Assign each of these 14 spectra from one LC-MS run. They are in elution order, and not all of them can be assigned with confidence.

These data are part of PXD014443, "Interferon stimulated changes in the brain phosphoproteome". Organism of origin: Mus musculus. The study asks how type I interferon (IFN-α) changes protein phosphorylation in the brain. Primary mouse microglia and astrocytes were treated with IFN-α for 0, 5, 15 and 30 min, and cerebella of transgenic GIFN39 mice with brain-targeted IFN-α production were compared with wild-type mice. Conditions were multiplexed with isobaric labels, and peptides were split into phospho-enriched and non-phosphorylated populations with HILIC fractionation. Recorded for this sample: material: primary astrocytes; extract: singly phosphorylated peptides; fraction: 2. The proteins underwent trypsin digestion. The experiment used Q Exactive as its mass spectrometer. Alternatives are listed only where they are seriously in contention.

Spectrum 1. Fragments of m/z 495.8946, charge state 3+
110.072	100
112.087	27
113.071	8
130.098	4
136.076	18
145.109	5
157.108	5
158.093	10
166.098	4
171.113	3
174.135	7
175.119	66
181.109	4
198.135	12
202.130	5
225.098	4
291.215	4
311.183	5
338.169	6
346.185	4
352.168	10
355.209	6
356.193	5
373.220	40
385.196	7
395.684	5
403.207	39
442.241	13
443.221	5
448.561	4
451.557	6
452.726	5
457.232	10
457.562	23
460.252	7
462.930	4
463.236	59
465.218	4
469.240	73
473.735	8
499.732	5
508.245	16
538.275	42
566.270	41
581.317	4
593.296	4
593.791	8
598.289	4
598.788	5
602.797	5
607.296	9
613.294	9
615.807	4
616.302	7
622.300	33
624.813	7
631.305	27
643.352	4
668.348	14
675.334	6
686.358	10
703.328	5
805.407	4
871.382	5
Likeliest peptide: [+144.1021]-GGSGYHSRS[+79.9663]PTR
Confidence: 98%
Modified residues: an iTRAQ 4-plex tag on the N-terminus and phosphorylation on S9; Protein: Serine/arginine repetitive matrix protein 2 (Srrm2, Q8BTI8); Organism: Mus musculus
Interpreted peaks: 175.119 y1, 373.220 y3, 202.130 b1, 346.185 b3, 403.207 b4, 566.270 b5, 703.328 b6, 352.168 b6++, 395.684 b7++, 473.735 b8++, 157.108 y1-H2O, 158.093 y1-NH3, 355.209 y3-H2O, 356.193 y3-NH3, 442.241 y4-H3PO4, 593.791 y11-H3PO4++, 385.196 b4-H2O, 465.218 b8-NH3++, 508.245 b9-H3PO4++, 607.296 b11-H3PO4++, 174.135 a1, 538.275 a5, 675.334 a6, 463.236 p-H3PO4+++, 225.098 internal HS, 110.072 Imm-H, 112.087 Imm-R-NH3, 136.076 Imm-Y, 145.109 cleaved tag

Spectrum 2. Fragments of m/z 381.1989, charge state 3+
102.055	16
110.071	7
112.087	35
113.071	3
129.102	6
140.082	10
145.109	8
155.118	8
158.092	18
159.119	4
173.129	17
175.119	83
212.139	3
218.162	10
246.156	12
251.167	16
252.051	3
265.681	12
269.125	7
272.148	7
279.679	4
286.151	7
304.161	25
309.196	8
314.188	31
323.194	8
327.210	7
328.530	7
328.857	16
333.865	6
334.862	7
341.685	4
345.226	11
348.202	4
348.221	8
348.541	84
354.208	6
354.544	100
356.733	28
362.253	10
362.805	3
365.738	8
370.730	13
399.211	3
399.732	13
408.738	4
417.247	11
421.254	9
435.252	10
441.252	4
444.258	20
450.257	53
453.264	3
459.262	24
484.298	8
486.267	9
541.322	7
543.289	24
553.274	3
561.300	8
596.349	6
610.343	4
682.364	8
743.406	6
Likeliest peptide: [+144.1021]-TVRGS[+79.9663]LER
Confidence: 99%
Modified residues: an iTRAQ 4-plex tag on the N-terminus and phosphorylation on S5; Protein: Caveolae-associated protein 1 (Cavin1, O54724); Organism: Mus musculus
Interpreted peaks: 175.119 y1, 304.161 y2, 417.247 y3, 246.156 b1, 345.226 b2, 251.167 b3++, 279.679 b4++, 158.092 y1-NH3, 286.151 y2-H2O, 486.267 y4-H3PO4, 543.289 y5-H3PO4, 272.148 y5-H3PO4++, 399.732 y7-H3PO4++, 484.298 b3-NH3, 541.322 b4-NH3, 314.188 b5-H3PO4++, 370.730 b6-H3PO4++, 435.252 b7-H3PO4++, 218.162 a1, 348.541 p-H3PO4+++, 102.055 Imm-E, 112.087 Imm-R-NH3, 145.109 cleaved tag

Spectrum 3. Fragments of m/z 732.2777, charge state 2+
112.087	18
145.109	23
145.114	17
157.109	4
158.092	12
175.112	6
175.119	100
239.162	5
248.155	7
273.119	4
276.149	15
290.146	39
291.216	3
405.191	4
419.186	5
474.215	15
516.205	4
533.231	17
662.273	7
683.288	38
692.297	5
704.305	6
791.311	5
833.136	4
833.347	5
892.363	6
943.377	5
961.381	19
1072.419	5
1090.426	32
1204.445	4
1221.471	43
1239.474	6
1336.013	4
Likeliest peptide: [+144.1021]-MES[+79.9663]TEENEDR
Confidence: 99%
Modified residues: an iTRAQ 4-plex tag on the N-terminus and phosphorylation on S3; Protein: Protein PML (Pml, Q60953); Organism: Mus musculus
Interpreted peaks: 175.119 y1, 290.146 y2, 419.186 y3, 533.231 y4, 662.273 y5, 791.311 y6, 892.363 y7, 276.149 b1, 405.191 b2, 157.109 y1-H2O, 158.092 y1-NH3, 273.119 y2-NH3, 516.205 y4-NH3, 961.381 y8-H3PO4, 1090.426 y9-H3PO4, 474.215 b3-H3PO4, 704.305 b5-H3PO4, 833.347 b6-H3PO4, 248.155 a1, 683.288 p-H3PO4++, 112.087 Imm-R-NH3, 145.109 cleaved tag

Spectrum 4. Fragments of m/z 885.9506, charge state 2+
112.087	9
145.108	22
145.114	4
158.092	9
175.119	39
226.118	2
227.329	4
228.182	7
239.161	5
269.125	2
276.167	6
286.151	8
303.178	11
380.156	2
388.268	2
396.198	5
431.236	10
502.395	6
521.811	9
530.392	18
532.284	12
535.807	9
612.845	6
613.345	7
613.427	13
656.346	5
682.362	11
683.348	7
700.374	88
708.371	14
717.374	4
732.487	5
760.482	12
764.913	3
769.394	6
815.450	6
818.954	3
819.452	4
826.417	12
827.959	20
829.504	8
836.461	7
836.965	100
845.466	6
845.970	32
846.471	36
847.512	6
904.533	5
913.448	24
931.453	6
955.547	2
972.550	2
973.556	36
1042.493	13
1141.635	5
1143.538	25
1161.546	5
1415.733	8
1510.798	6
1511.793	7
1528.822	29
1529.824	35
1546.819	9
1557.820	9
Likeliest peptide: [+144.1021]-LK[+144.1021]TESGS[+79.9663]PATQQR
Confidence: 99%
Modified residues: an iTRAQ 4-plex tag on the N-terminus, an iTRAQ 4-plex tag on K2 and phosphorylation on S7; Protein: Centrosomal protein of 162 kDa (Cep162, Q6ZQ06); Organism: Mus musculus
Interpreted peaks: 175.119 y1, 303.178 y2, 431.236 y3, 532.284 y4, 700.374 y6, 530.392 b2, 760.482 b4, 847.512 b5, 904.533 b6, 158.092 y1-NH3, 286.151 y2-NH3, 682.362 y6-H2O, 683.348 y6-NH3, 769.394 y7-H3PO4, 826.417 y8-H3PO4, 913.448 y9-H3PO4, 1042.493 y10-H3PO4, 1143.538 y11-H3PO4, 1415.733 y12-H3PO4, 708.371 y12-H3PO4++, 613.427 b3-H2O, 829.504 b5-H2O, 973.556 b7-H3PO4, 535.807 b8-H3PO4++, 502.395 a2, 732.487 a4, 836.965 p-H3PO4++, 112.087 Imm-R-NH3, 145.108 cleaved tag

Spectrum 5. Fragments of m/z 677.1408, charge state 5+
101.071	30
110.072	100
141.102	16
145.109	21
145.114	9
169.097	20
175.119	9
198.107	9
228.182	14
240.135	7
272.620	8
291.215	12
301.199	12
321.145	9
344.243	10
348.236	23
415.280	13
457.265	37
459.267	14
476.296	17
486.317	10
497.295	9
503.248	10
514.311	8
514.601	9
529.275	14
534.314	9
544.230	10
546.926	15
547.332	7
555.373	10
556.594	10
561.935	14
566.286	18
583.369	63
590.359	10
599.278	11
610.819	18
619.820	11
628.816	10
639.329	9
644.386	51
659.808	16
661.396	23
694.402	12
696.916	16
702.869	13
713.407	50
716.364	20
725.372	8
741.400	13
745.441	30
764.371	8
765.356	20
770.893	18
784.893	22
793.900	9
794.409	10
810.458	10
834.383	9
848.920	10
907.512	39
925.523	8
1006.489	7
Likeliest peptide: [+144.1021]-RSS[+79.9663]PSNRPPDGPGHQPAAAK[+144.1021]PPS[+79.9663]PAQGK[+144.1021]
Confidence: 75%
Could also be: [+144.1021]-RS[+79.9663]SPSNRPPDGPGHQPAAAK[+144.1021]PPS[+79.9663]PAQGK[+144.1021], probability 15%; [+144.1021]-RSSPS[+79.9663]NRPPDGPGHQPAAAK[+144.1021]PPS[+79.9663]PAQGK[+144.1021], probability 5%
Interpreted peaks, taking the likeliest candidate: 291.215 y1, 348.236 y2, 476.296 y3, 547.332 y4, 644.386 y5, 503.248 y8++, 659.808 b10++, 765.356 b13++, 459.267 y3-NH3, 713.407 y6-H3PO4, 810.458 y7-H3PO4, 907.512 y8-H3PO4, 590.359 y9-H3PO4++, 661.396 y11-H3PO4++, 696.916 y12-H3PO4++, 745.441 y13-H3PO4++, 457.265 b3-H3PO4, 610.819 b10-H3PO4++, 639.329 b11-H3PO4++, 716.364 b13-H3PO4++, 784.893 b14-H3PO4++, 848.920 b15-H3PO4++, 141.102 internal PA-CO, 169.097 internal PA, 240.135 internal PAA, 344.243 internal AK[+144.1021], 415.280 internal AAK[+144.1021], 486.317 internal AAAK[+144.1021], 583.369 internal PAAAK[+144.1021], 101.071 Imm-Q, 110.072 Imm-H, 145.109 cleaved tag

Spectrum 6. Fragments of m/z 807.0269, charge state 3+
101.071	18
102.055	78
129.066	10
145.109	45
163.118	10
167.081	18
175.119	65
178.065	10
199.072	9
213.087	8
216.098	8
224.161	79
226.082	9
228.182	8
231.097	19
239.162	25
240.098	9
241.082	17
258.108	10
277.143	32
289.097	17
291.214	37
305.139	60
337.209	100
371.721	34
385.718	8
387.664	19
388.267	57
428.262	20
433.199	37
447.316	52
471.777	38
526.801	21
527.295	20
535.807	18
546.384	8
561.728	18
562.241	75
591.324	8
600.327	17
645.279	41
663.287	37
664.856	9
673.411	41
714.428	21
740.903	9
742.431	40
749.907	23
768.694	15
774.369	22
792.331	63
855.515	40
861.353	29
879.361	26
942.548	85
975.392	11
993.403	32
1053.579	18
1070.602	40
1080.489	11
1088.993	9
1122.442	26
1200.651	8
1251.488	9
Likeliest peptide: [+144.1021]-C[+57.0215]QETESNEEQSIS[+79.9663]PEK[+144.1021]R
Confidence: 99%
Modified residues: an iTRAQ 4-plex tag on the N-terminus, carbamidomethylation on C1, phosphorylation on S13 and an iTRAQ 4-plex tag on K16; Protein: A-kinase anchor protein 12 (Akap12, Q9WTQ5); Organism: Mus musculus
Interpreted peaks: 175.119 y1, 447.316 y2, 224.161 y2++, 673.411 y4, 337.209 y4++, 305.139 b1, 433.199 b2, 562.241 b3, 663.287 b4, 792.331 b5, 879.361 b6, 993.403 b7, 1122.442 b8, 1251.488 b9, 742.431 y5-H3PO4, 371.721 y5-H3PO4++, 855.515 y6-H3PO4, 428.262 y6-H3PO4++, 942.548 y7-H3PO4, 471.777 y7-H3PO4++, 1070.602 y8-H3PO4, 535.807 y8-H3PO4++, 600.327 y9-H3PO4++, 645.279 b4-H2O, 861.353 b6-H2O, 975.392 b7-H2O, 277.143 a1, 774.369 p-H3PO4+++, 213.087 internal ET-H2O, 216.098 internal QS, 231.097 internal ET, 240.098 internal QE-H2O, 258.108 internal QE, 101.071 Imm-Q, 102.055 Imm-E, 145.109 cleaved tag

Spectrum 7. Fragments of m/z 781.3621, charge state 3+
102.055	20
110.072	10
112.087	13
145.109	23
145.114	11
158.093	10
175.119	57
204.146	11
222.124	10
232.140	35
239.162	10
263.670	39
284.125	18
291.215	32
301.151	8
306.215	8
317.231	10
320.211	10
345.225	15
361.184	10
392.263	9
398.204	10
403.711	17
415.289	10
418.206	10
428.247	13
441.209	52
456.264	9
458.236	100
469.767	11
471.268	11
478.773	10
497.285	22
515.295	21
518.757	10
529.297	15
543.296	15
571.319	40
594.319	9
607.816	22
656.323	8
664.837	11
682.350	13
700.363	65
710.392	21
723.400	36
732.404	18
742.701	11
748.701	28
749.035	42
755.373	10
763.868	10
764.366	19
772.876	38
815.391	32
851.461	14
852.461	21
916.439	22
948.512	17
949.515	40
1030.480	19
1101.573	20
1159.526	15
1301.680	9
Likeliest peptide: [+144.1021]-RRS[+79.9663]ISETEENTDELPGER
Confidence: 98%
Modified residues: an iTRAQ 4-plex tag on the N-terminus and phosphorylation on S3; Protein: E3 ubiquitin-protein ligase Mdm2 (Mdm2, P23804); Organism: Mus musculus
Interpreted peaks: 175.119 y1, 361.184 y3, 458.236 y4, 571.319 y5, 700.363 y6, 815.391 y7, 916.439 y8, 1030.480 y9, 1159.526 y10, 158.093 y1-NH3, 441.209 y4-NH3, 682.350 y6-H2O, 263.670 b3-H3PO4++, 320.211 b4-H3PO4++, 403.711 b5-H2O++, 428.247 b6-H3PO4++, 478.773 b7-H3PO4++, 518.757 b7-H2O++, 543.296 b8-H3PO4++, 607.816 b9-H3PO4++, 664.837 b10-H3PO4++, 772.876 b12-H3PO4++, 748.701 p-H3PO4+++, 284.125 internal PGE, 102.055 Imm-E, 112.087 Imm-R-NH3, 145.109 cleaved tag, 749.035 p-H3PO4+++ M+1

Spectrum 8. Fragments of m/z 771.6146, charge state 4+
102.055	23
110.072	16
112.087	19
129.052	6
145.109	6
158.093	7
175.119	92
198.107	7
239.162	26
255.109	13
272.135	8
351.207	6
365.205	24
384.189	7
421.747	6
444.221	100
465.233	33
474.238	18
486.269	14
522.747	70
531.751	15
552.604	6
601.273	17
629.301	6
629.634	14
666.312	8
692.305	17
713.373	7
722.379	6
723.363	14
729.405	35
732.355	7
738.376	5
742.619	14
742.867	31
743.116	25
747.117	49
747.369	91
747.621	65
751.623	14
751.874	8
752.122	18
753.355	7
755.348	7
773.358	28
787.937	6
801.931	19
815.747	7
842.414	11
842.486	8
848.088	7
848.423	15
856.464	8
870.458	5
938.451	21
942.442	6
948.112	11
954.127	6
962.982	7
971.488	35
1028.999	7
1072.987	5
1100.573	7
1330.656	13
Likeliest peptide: [+144.1021]-RGELEIEETEK[+144.1021]HSDDRPYS[+79.9663]PGDR
Confidence: 99%
Modified residues: an iTRAQ 4-plex tag on the N-terminus, an iTRAQ 4-plex tag on K11 and phosphorylation on S19; Protein: Claspin (Clspn, Q80YR7); Organism: Mus musculus
Interpreted peaks: 175.119 y1, 444.221 y4, 729.405 b5, 365.205 b5++, 842.486 b6, 421.747 b6++, 486.269 b7++, 1100.573 b8, 1330.656 b10, 801.931 b11++, 870.458 b12++, 971.488 b14++, 1028.999 b15++, 738.376 b16+++, 158.093 y1-NH3, 272.135 y2-H2O, 773.358 y7-H3PO4, 465.233 y8-H3PO4++, 522.747 y9-H3PO4++, 692.305 y12-H3PO4++, 962.982 b14-NH3++, 747.117 p-H3PO4++++, 102.055 Imm-E, 110.072 Imm-H, 112.087 Imm-R-NH3, 145.109 cleaved tag, 747.369 p-H3PO4++++ M+1, 747.621 p-H3PO4++++ M+2

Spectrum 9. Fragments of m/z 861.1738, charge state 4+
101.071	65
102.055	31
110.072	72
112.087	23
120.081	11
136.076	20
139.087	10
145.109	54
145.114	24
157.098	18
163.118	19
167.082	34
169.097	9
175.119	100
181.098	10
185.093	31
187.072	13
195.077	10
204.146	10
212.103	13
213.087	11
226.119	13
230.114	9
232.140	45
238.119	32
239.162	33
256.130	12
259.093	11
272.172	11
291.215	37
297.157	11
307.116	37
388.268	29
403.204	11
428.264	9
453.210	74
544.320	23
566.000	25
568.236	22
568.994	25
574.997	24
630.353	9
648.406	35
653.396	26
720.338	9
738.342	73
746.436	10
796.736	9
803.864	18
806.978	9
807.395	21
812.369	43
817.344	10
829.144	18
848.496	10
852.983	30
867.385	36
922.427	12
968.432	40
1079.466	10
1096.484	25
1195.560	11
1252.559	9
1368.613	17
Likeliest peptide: [+144.1021]-SPVIS[+79.9663]RPK[+144.1021]STPSSQPSANGVQTEGLDYDR
Confidence: 25%
Could also be: [+144.1021]-SPVISRPK[+144.1021]ST[+79.9663]PSSQPSANGVQTEGLDYDR, probability 25%; [+144.1021]-SPVISRPK[+144.1021]STPSSQPS[+79.9663]ANGVQTEGLDYDR, probability 15%; [+144.1021]-SPVISRPK[+144.1021]S[+79.9663]TPSSQPSANGVQTEGLDYDR, probability 10%
Interpreted peaks, taking the likeliest candidate: 175.119 y1, 453.210 y3, 568.236 y4, 738.342 y6, 867.385 y7, 968.432 y8, 1096.484 y9, 1195.560 y10, 232.140 b1, 428.264 b3, 720.338 y6-H2O, 1079.466 y9-NH3, 204.146 a1, 238.119 internal PSA-H2O, 256.130 internal PSA, 101.071 Imm-Q, 102.055 Imm-E, 112.087 Imm-R-NH3, 136.076 Imm-Y, 145.109 cleaved tag

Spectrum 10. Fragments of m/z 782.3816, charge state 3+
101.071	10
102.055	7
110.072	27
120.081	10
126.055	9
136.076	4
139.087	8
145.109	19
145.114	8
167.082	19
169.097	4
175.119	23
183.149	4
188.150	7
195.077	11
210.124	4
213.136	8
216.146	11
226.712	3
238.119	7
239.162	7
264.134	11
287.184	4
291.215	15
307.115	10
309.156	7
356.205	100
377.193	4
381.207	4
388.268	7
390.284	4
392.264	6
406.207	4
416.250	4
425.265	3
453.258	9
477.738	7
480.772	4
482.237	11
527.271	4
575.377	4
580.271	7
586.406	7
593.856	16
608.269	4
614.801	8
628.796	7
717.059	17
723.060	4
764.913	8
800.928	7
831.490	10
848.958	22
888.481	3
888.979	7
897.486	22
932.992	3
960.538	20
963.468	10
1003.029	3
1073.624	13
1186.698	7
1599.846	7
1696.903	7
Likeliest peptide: [+144.1021]-AAS[+79.9663]PPAS[+79.9663]ASDLIEQQQK[+144.1021]R
Confidence: 55%
Could also be: [+144.1021]-AAS[+79.9663]PPASAS[+79.9663]DLIEQQQK[+144.1021]R, probability 35%
Protein: Striatin-interacting protein 1 (Strip1, Q8C079); Organism: Mus musculus
Interpreted peaks, taking the likeliest candidate: 175.119 y1, 575.377 y3, 831.490 y5, 416.250 y5++, 960.538 y6, 480.772 y6++, 1073.624 y7, 1186.698 y8, 593.856 y8++, 216.146 b1, 287.184 b2, 764.913 y12-H3PO4++, 1599.846 y13-H3PO4, 1696.903 y14-H3PO4, 848.958 y14-H3PO4++, 897.486 y15-H3PO4++, 356.205 b3-H3PO4, 453.258 b4-H3PO4, 188.150 a1, 169.097 internal PA, 101.071 Imm-Q, 102.055 Imm-E, 145.109 cleaved tag

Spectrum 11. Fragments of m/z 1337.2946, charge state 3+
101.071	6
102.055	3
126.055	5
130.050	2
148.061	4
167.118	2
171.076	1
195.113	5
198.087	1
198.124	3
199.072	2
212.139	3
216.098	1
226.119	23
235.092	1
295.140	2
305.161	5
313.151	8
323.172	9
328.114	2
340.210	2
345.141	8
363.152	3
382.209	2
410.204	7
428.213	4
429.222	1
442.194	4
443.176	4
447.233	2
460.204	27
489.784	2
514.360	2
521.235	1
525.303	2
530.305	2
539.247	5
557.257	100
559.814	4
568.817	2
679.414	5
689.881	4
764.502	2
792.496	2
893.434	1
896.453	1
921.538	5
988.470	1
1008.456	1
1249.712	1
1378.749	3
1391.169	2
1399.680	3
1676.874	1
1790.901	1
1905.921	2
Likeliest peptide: [+144.1021]-RQLHIEGASLELS[+79.9663]DDDTESK[+144.1021]TSDVNDTQPPQSE
Confidence: 35%
Could also be: [+144.1021]-RQLHIEGASLELSDDDTES[+79.9663]K[+144.1021]TSDVNDTQPPQSE, probability 20%; [+144.1021]-RQLHIEGASLELSDDDTESK[+144.1021]TS[+79.9663]DVNDTQPPQSE, probability 15%; [+144.1021]-RQLHIEGASLELSDDDT[+79.9663]ESK[+144.1021]TSDVNDTQPPQSE, probability 10%
Interpreted peaks, taking the likeliest candidate: 148.061 y1, 235.092 y2, 363.152 y3, 460.204 y4, 557.257 y5, 679.414 b4, 340.210 b4++, 792.496 b5, 921.538 b6, 489.784 b7++, 525.303 b8++, 568.817 b9++, 1249.712 b10, 1378.749 b11, 689.881 b11++, 1391.169 b22++, 130.050 y1-H2O, 345.141 y3-H2O, 442.194 y4-H2O, 443.176 y4-NH3, 539.247 y5-H2O, 559.814 b9-H2O++, 1790.901 b15-H3PO4, 1399.680 b23-H3PO4++, 514.360 a3, 764.502 a5, 167.118 internal PP-CO, 195.113 internal PP, 198.087 internal QS-H2O, 198.124 internal QP-CO, 216.098 internal QS, 226.119 internal QP, 295.140 internal PQS-H2O, 313.151 internal PQS, 323.172 internal QPP, 410.204 internal PPQS, 101.071 Imm-Q, 102.055 Imm-E

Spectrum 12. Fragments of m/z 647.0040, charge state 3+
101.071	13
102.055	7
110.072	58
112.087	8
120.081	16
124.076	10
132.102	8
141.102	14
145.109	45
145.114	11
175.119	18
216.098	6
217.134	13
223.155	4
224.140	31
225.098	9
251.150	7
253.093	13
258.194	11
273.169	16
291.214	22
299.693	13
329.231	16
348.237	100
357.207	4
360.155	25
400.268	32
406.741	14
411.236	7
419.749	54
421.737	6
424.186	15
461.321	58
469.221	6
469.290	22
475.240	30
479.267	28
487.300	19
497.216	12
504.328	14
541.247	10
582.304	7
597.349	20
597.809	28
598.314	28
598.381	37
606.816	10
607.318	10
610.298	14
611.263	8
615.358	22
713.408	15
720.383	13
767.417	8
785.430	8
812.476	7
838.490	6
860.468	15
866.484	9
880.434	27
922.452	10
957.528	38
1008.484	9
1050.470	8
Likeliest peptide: [+144.1021]-LAASQTS[+79.9663]VPFDHLGK[+144.1021]
Confidence: 60%
Could also be: [+144.1021]-LAASQT[+79.9663]SVPFDHLGK[+144.1021], probability 35%
Interpreted peaks, taking the likeliest candidate: 291.214 y1, 348.237 y2, 461.321 y3, 598.381 y4, 299.693 y4++, 713.408 y5, 357.207 y5++, 860.468 y6, 957.528 y7, 479.267 y7++, 258.194 b1, 329.231 b2, 400.268 b3, 487.300 b4, 615.358 b5, 421.737 y6-H2O++, 469.290 b4-H2O, 597.349 b5-H2O, 785.430 b7-H3PO4, 216.098 internal SQ, 223.155 internal HL-CO, 225.098 internal DH-CO, 251.150 internal HL, 253.093 internal DH, 360.155 internal PFD, 497.216 internal PFDH, 610.298 internal PFDHL, 101.071 Imm-Q, 110.072 Imm-H, 120.081 Imm-F, 145.109 cleaved tag

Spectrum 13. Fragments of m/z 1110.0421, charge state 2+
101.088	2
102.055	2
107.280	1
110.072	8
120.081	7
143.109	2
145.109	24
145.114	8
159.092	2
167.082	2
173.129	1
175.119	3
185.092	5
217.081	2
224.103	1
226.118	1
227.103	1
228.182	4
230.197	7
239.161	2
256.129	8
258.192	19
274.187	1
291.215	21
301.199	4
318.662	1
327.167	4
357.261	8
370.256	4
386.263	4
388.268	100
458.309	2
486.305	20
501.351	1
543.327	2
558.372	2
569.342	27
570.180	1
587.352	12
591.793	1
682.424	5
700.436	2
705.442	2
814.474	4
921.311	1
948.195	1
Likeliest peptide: [+144.1021]-IVETINS[+79.9663]DSDSEFGIPK[+144.1021]
Confidence: 50%
Could also be: [+144.1021]-IVETINSDS[+79.9663]DSEFGIPK[+144.1021], probability 30%; [+144.1021]-IVETINSDSDS[+79.9663]EFGIPK[+144.1021], probability 20%
Protein: DNA topoisomerase 2-beta (Top2b, Q64511); Organism: Mus musculus
Interpreted peaks, taking the likeliest candidate: 291.215 y1, 388.268 y2, 501.351 y3, 558.372 y4, 705.442 y5, 258.192 b1, 357.261 b2, 486.305 b3, 587.352 b4, 700.436 b5, 814.474 b6, 274.187 y1-NH3, 370.256 y2-H2O, 569.342 b4-H2O, 682.424 b5-H2O, 230.197 a1, 458.309 a3, 217.081 internal SE, 102.055 Imm-E, 120.081 Imm-F, 145.109 cleaved tag

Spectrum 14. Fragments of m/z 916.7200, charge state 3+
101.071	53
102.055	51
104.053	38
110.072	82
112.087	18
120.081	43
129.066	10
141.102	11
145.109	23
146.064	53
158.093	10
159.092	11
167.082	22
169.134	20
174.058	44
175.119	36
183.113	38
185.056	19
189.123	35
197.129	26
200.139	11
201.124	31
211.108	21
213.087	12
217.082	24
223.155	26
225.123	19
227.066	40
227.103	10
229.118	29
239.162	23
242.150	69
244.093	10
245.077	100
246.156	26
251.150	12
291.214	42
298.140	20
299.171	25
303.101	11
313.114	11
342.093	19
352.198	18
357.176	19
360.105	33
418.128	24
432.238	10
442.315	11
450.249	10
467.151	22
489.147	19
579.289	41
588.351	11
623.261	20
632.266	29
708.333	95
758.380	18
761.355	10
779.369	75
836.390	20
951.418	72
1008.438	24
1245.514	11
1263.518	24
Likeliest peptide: [+144.1021]-FGTEEAGDGAS[+79.9663]DLDEDEDLQIQVA
Confidence: 90%
Modified residues: an iTRAQ 4-plex tag on the N-terminus and phosphorylation on S11; Protein: Coiled-coil domain-containing protein 102A (Ccdc102a, Q3TMW1); Organism: Mus musculus
Interpreted peaks: 189.123 y2, 450.249 b3, 579.289 b4, 708.333 b5, 779.369 b6, 836.390 b7, 951.418 b8, 1008.438 b9, 299.171 y3-H2O, 432.238 b3-H2O, 761.355 b6-H2O, 1263.518 b12-H3PO4, 244.093 internal AGD, 342.093 internal DED-H2O, 357.176 internal DLQ, 360.105 internal DED, 467.151 internal AS[+79.9663]DL, 489.147 internal DEDE, 101.071 Imm-Q, 102.055 Imm-E, 120.081 Imm-F, 145.109 cleaved tag